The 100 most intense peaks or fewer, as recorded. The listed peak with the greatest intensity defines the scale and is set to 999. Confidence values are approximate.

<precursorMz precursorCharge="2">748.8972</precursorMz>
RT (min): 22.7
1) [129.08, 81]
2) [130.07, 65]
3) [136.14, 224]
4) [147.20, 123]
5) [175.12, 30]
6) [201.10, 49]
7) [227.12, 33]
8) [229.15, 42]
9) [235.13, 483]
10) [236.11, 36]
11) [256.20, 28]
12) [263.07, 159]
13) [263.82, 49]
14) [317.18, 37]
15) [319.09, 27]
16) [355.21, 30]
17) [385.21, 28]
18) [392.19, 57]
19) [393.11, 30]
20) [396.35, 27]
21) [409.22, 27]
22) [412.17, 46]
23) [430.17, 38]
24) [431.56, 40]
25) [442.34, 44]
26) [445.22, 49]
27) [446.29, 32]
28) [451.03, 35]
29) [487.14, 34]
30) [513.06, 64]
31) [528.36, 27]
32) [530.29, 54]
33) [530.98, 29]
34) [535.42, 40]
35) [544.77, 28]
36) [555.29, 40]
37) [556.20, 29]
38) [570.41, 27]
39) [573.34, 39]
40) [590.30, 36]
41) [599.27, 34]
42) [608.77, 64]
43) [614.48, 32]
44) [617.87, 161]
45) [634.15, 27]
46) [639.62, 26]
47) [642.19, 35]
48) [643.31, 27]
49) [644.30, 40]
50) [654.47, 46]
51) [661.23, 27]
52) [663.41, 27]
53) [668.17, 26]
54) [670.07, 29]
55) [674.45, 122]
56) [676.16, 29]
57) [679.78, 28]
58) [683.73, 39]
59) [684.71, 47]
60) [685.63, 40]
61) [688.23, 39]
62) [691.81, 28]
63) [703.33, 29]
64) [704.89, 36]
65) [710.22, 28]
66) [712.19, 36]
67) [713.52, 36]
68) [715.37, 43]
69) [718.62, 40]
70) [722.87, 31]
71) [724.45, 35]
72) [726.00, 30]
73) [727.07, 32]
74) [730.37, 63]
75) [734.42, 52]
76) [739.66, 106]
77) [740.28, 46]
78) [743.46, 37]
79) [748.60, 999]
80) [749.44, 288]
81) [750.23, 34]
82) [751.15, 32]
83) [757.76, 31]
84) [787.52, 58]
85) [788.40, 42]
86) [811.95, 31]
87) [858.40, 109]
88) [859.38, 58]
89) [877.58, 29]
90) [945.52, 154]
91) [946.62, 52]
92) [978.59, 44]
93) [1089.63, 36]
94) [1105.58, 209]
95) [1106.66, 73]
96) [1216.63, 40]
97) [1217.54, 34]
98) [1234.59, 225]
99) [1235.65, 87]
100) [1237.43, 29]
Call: YVEC(+57.02)SALTQKGLK (confidence 99%)
Mods: carbamidomethylation on C4 | Calculated mass: 1495.7705 Da | Precursor error: +6.3 ppm | Backbone bonds with an ion: 11 of 12 | Observed mass: 1495.780 Da | Order taken from the database: Y1-V2
Fragment matches:
147.20	y1
317.18	y3
445.22	y4
573.34	y5
674.45	y6
787.52	y7
858.40	y8
945.52	y9
1105.58	y10
1234.59	y11
617.87	y11++
263.07	b2
392.19	b3
710.22	b6
1237.43	b11
129.08	y1-H2O
555.29	y5-H2O
1216.63	y11-H2O
235.13	a2
859.38	y8 isotope
946.62	y9 isotope
1106.66	y10 isotope
1235.65	y11 isotope

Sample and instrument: Biological source: Sus scrofa domesticus. The study asks which proteins in seminal plasma extracellular vesicles relate to sperm motility in boars. Eight Duroc boars were split into high and low sperm motility groups (four each), and vesicle proteomes were compared by label-free LC-MS/MS alongside whole-transcriptome sequencing. Extracellular vesicles isolated by differential ultracentrifugation and 0.22 µm filtration; lysed in 8 M urea, trypsin digested; nano-LC C18 75 min gradient on UltiMate 3000 coupled to Orbitrap Fusion Lumos, positive mode, data-dependent acquisition. Sample details: strain: Duroc; material: seminal plasma extracellular vesicles; method: nano-LC C18, Orbitrap Fusion Lumos, positive mode, data-dependent acquisition. enzyme=trypsin. The fragmentation method was HCD. Fragments were measured at unit resolution, so match them within 0.5 m/z.